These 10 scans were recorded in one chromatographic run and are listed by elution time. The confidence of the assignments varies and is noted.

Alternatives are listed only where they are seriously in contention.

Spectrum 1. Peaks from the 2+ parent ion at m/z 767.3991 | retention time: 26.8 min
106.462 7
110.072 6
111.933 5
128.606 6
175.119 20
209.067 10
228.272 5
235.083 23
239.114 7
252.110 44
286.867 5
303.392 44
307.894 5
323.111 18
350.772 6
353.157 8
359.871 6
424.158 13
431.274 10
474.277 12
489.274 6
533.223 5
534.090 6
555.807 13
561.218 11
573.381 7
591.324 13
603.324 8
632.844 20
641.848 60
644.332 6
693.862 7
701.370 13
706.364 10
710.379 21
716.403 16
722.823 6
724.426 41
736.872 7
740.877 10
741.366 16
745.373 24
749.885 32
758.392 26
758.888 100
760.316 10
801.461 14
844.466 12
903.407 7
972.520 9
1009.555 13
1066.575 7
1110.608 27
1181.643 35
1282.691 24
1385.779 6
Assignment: NHTATH(cam)VINAAATR (75%)
Identified fragments:
175.12	y1
489.27	y5
603.32	y6
716.40	y7
1009.56	y9
1110.61	y10
555.81	y10²⁺
1181.64	y11
591.32	y11²⁺
1282.69	y12
641.85	y12²⁺
710.38	y13²⁺
252.11	b2
353.16	b3
632.84	y12-H2O²⁺
701.37	y13-H2O²⁺
235.08	b2-NH3
758.39	precursor-H2O²⁺
758.89	precursor-NH3²⁺
239.11	int. HT
110.07	imm H

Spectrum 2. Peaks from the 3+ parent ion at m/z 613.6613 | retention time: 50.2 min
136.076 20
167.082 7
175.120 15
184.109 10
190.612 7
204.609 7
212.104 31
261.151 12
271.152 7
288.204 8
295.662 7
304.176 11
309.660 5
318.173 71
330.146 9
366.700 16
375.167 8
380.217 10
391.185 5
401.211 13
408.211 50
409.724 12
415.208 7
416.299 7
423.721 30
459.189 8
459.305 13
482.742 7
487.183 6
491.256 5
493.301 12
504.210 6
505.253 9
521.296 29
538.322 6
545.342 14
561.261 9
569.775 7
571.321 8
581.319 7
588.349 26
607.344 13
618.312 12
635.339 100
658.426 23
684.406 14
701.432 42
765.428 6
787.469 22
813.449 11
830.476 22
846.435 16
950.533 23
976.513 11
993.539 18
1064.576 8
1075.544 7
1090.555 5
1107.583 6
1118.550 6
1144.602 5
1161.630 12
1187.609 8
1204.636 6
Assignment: RNHLNPNYELEK(carb)LR (85%)
Identified fragments:
175.12	y1
288.20	y2
459.31	y3
588.35	y4
701.43	y5
830.48	y6
993.54	y7
1107.58	y8
1204.64	y9
271.15	b2
408.21	b3
204.61	b3²⁺
521.30	b4
261.15	b4²⁺
635.34	b5
318.17	b5²⁺
366.70	b6²⁺
846.44	b7
423.72	b7²⁺
505.25	b8²⁺
569.78	b9²⁺
571.32	y4-NH3
684.41	y5-NH3
813.45	y6-NH3
976.51	y7-NH3
1090.56	y8-NH3
1187.61	y9-NH3
391.19	b3-NH3
618.31	b5-NH3
309.66	b5-NH3²⁺
415.21	b7-NH3²⁺
561.26	b9-NH3²⁺
380.22	a3
493.30	a4
607.34	a5
184.11	int. NP-CO
212.10	int. NP
375.17	int. PNY
504.21	int. PNYE
136.08	imm Y

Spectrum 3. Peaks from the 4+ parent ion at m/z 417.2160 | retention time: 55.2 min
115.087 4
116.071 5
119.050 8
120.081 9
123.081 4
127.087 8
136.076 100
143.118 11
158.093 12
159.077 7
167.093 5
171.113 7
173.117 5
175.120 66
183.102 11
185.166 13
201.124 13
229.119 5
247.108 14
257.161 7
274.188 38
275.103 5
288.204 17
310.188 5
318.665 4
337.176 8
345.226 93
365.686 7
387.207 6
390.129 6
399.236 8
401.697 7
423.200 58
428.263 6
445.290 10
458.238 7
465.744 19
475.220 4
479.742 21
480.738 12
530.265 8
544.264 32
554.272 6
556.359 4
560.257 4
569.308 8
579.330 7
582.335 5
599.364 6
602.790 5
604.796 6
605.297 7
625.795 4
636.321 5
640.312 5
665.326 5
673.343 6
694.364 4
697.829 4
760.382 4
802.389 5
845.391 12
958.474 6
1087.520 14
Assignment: (cam)-GDIHLHDLEYAAVR (35%) or GDIH(cam)LHDLEYAAVR (20%) or GDIHLH(cam)DLEYAAVR (5%) or GDIHLHD(cam)LEYAAVR (5%)
The peaks do not settle the modification site.
Identified fragments (first sequence):
175.12	y1
274.19	y2
345.23	y3
173.12	y3²⁺
579.33	y5
365.69	b6²⁺
845.39	b7
423.20	b7²⁺
958.47	b8
479.74	b8²⁺
1087.52	b9
544.26	b9²⁺
625.80	b10²⁺
158.09	y1-NH3
257.16	y2-NH3
399.24	y4-NH3
143.12	int. AV-CO
171.11	int. AV
201.12	int. DI-CO
229.12	int. DI
136.08	imm Y

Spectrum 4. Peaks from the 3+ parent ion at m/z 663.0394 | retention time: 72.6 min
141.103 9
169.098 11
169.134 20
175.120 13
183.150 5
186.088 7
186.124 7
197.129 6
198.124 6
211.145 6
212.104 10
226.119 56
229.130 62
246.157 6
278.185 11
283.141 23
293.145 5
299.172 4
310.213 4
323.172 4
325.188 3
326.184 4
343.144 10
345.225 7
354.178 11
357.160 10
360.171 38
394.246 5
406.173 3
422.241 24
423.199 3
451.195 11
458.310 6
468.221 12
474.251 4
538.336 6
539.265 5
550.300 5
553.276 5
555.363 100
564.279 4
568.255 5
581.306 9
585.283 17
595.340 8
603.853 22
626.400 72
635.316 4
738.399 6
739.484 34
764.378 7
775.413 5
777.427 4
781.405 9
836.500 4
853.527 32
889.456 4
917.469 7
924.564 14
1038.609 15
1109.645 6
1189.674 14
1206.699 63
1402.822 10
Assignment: (carb)-GKMPQPVPANANLAPLVAR (55%) or GK(carb)MPQPVPANANLAPLVAR (35%)
The peaks do not settle the modification site.
Identified fragments (first sequence):
175.12	y1
246.16	y2
345.23	y3
458.31	y4
555.36	y5
278.19	y5²⁺
626.40	y6
739.48	y7
853.53	y8
924.56	y9
1038.61	y10
1109.65	y11
1206.70	y12
603.85	y12²⁺
1402.82	y14
229.13	b2
360.17	b3
585.28	b5
293.15	b5²⁺
781.41	b7
538.34	y5-NH3
836.50	y8-NH3
1189.67	y12-NH3
595.34	y12-NH3²⁺
212.10	b2-NH3
343.14	b3-NH3
568.26	b5-NH3
764.38	b7-NH3
141.10	int. PA-CO
169.10	int. PA
169.13	int. PV-CO
183.15	int. PL-CO
186.09	int. AN
197.13	int. PV
198.12	int. PQ-CO
211.15	int. PL
226.12	int. PQ
283.14	int. PAN
299.17	int. ANL
310.21	int. PLV
323.17	int. PQP
325.19	int. QPV
354.18	int. PANA
357.16	int. MPQ
422.24	int. PQPV
468.22	int. PANAN
550.30	int. PVPANA
581.31	int. PANANL

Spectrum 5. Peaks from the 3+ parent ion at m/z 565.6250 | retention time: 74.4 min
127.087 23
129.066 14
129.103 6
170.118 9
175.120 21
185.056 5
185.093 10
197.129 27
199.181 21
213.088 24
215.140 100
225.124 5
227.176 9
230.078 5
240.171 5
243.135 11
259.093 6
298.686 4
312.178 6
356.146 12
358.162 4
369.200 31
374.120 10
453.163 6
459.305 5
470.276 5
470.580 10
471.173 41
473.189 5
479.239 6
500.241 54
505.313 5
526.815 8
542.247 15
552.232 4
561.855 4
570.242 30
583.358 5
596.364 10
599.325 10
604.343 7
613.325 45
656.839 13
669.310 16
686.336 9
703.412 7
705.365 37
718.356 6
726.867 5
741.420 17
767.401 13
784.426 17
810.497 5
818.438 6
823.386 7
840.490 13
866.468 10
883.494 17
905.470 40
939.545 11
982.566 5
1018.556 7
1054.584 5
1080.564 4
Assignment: EIPDE(cam)DVVKIMGHR (50%) or EIPD(cam)EDVVKIMGHR (20%)
The peaks do not settle the modification site.
Identified fragments (first sequence):
175.12	y1
312.18	y2
369.20	y3
500.24	y4
613.33	y5
741.42	y6
840.49	y7
1054.58	y9
726.87	y12²⁺
243.14	b2
718.36	y12-NH3²⁺
225.12	b2-H2O
215.14	a2

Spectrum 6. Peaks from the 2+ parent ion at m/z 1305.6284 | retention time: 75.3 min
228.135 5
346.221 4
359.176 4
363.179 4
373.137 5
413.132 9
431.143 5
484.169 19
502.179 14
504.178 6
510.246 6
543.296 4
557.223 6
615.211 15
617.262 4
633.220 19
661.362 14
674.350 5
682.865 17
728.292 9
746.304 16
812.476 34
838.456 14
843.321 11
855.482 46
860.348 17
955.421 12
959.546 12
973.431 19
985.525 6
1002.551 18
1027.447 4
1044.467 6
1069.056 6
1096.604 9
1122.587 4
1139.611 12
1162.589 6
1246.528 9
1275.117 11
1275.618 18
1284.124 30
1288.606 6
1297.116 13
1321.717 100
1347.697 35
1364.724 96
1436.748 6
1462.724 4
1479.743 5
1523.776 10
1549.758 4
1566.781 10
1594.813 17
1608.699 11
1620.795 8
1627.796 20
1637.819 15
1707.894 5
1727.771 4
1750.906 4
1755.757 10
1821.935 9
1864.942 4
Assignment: EDADAMLNIASDPGAHFPQNAVK(carb)R (90%)
Identified fragments:
346.22	y2
855.48	y7
1002.55	y8
1139.61	y9
1364.72	y12
682.87	y12²⁺
1479.74	y13
1566.78	y14
1637.82	y15
1750.91	y16
1864.94	y17
431.14	b4
502.18	b5
633.22	b6
746.30	b7
860.35	b8
973.43	b9
1044.47	b10
1246.53	b12
1608.70	b16
1755.76	b17
838.46	y7-NH3
985.53	y8-NH3
1122.59	y9-NH3
1347.70	y12-NH3
674.35	y12-NH3²⁺
1462.72	y13-NH3
1549.76	y14-NH3
1620.80	y15-NH3
413.13	b4-H2O
484.17	b5-H2O
615.21	b6-H2O
728.29	b7-H2O
843.32	b8-NH3
955.42	b9-H2O
1027.45	b10-NH3
1727.77	a17
1297.12	precursor-NH3²⁺
228.14	int. LN
359.18	int. MLN
363.18	int. PGAH
373.14	int. DADA
510.25	int. HFPQ

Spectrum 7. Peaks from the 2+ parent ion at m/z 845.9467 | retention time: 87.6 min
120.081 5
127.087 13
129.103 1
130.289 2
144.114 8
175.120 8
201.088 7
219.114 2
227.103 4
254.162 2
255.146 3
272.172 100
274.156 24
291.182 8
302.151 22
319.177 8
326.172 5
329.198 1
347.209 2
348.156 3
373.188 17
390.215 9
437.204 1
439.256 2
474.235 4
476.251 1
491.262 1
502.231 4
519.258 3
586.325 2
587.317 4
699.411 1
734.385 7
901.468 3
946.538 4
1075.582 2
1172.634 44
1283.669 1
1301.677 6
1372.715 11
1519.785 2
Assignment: K(carb)FAEPEVLFLSDPR (90%)
Identified fragments:
175.12	y1
272.17	y2
474.24	y4
587.32	y5
734.39	y6
946.54	y8
1075.58	y9
1172.63	y10
1301.68	y11
1372.72	y12
1519.79	y13
319.18	b2
390.22	b3
519.26	b4
254.16	y2-H2O
255.15	y2-NH3
1283.67	y11-H2O
302.15	b2-NH3
373.19	b3-NH3
502.23	b4-NH3
144.11	a1
291.18	a2
491.26	a4
201.09	int. AE
219.11	int. FA
227.10	int. EP
326.17	int. PEV
348.16	int. FAE
439.26	int. PEVL
586.33	int. PEVLF
699.41	int. PEVLFL
120.08	imm F

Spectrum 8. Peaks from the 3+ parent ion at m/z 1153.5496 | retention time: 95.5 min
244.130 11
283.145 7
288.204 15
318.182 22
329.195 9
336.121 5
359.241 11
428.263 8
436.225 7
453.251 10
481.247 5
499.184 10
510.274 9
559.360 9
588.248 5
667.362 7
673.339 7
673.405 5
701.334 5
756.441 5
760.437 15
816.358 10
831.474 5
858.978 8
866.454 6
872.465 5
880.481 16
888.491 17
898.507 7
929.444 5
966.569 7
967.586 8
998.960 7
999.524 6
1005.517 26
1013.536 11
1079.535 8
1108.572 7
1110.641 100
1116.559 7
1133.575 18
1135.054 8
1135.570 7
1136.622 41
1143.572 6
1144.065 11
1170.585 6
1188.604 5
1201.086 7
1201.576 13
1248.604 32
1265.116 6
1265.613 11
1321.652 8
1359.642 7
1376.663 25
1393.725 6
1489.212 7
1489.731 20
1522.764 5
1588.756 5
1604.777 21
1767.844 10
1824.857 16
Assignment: LGFYGYDLQDQC(cam)GASNSLAIRN(deam)DEAAPLELR with an M+1 precursor (85%)
Identified fragments:
288.20	y2
898.51	y8
1013.54	y9
999.52	y19²⁺
1079.54	y20²⁺
1143.57	y21²⁺
1201.09	y22²⁺
1265.12	y23²⁺
1321.65	y24²⁺
1489.21	y27²⁺
318.18	b3
481.25	b4
701.33	b6
816.36	b7
929.44	b8
880.48	y8-H2O
1135.05	y21-NH3²⁺
453.25	a4
673.34	a6
336.12	int. GYD
499.18	int. YGYD
1144.07	y21²⁺ 13C
1265.61	y23²⁺ 13C

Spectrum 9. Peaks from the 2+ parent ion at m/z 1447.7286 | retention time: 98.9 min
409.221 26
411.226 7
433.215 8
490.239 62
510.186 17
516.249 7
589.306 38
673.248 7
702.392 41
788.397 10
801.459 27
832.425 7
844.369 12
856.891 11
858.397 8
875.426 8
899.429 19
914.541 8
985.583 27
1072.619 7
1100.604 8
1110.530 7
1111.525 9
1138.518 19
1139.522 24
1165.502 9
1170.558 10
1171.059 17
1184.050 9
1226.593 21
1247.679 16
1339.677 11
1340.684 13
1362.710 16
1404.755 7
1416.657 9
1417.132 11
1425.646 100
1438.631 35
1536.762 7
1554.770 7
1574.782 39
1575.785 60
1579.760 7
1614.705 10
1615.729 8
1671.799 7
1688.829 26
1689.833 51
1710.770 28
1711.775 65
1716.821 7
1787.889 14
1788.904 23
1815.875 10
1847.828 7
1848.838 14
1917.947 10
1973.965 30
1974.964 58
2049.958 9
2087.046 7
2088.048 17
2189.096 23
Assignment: GIDINDLTHVVNFDIPQNPESYVHR with an M+2 precursor (60%) or TLERGFEREC(cam)FLINLDAHENTLSK with an M+2 precursor (15%)
More than one peptide fits the precursor and some of the fragments.
Identified fragments (first sequence):
1226.59	y10
1339.68	y11
858.40	y14²⁺
1111.53	y9-H2O
899.43	y15-NH3²⁺
1536.76	b14-NH3
1340.68	y11 13C

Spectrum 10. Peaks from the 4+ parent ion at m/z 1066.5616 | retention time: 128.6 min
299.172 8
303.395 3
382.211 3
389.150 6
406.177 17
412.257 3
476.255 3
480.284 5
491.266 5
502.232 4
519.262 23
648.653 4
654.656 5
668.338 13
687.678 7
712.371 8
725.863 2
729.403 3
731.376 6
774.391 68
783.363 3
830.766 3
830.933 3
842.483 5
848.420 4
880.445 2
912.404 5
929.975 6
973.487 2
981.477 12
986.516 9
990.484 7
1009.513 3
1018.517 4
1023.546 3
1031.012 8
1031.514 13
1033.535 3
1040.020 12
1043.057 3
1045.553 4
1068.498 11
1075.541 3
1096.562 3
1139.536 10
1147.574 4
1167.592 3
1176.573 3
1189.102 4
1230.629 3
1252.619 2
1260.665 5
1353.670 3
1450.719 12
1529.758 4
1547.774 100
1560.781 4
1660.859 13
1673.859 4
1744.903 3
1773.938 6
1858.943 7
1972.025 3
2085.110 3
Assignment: M(ox)SK(carb)IPLIC(cam)IDPHETPTSVLANIILPPTIAGVEDTGTAYR (80%) or (carb)-M(ox)SKIPLIC(cam)IDPHETPTSVLANIILPPTIAGVEDTGTAYR (10%)
The peaks do not settle the modification site.
Identified fragments (first sequence):
668.34	y6
783.36	y7
912.40	y8
1068.50	y10
1139.54	y11
1252.62	y12
1353.67	y13
1450.72	y14
725.86	y14²⁺
1547.77	y15
774.39	y15²⁺
1660.86	y16
830.93	y16²⁺
1773.94	y17
406.18	b3
519.26	b4
729.40	b6
842.48	b7
1230.63	b10
990.48	b17²⁺
1040.02	b18²⁺
1096.56	b19²⁺
731.38	b19³⁺
1189.10	b21²⁺
830.77	b22³⁺
1529.76	y15-H2O
389.15	b3-NH3
502.23	b4-NH3
712.37	b6-NH3
981.48	b17-H2O²⁺
1031.01	b18-H2O²⁺
1031.51	b18-NH3²⁺
491.27	a4
299.17	int. LAN
412.26	int. LANI
480.28	int. PPTIA

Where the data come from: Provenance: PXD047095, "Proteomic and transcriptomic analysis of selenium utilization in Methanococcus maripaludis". Sample source (organism): Methanococcus maripaludis. Recorded for this sample: strain: JJ (DSM 2067); genome: CP026606; material: cells; medium: McSe medium. Proteolytic enzyme: trypsin. Measured on Q Exactive (HCD).